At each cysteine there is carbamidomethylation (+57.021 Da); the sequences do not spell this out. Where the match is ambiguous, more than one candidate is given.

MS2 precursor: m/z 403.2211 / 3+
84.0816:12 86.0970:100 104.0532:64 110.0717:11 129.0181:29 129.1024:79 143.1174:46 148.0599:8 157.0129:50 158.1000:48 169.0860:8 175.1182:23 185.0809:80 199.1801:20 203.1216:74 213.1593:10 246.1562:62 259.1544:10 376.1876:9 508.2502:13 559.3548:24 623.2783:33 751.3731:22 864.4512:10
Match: MVLLKDFDAR (99%)
Precursor error: -1.3 ppm | Explained intensity: 51% | Bond coverage: 6 of 9 | Protein match: Pyridoxine/pyridoxamine 5'-phosphate oxidase (pdxH, B8H292) | Protein's organism: Caulobacter vibrioides | Order taken from the database: M1-L3, F7-D8
Annotation: imm K-NH3 84.08, imm L/I 86.10, imm M 104.05, y1 175.12, a2 203.12, int VL 213.16, y2 246.16, y6^2 376.19, y4 508.25, y5 623.28, y6 751.37, y7 864.45

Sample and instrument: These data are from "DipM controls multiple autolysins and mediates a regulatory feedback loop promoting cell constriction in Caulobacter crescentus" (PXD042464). Species: Caulobacter vibrioides. Experimental condition: strain: NA1000 derivative; material: cells; extract: anti-FLAG co-immunoprecipitation after formaldehyde crosslinking. The protease used was trypsin. The measurements used Q Exactive Plus as the mass spectrometer and HCD for fragmentation.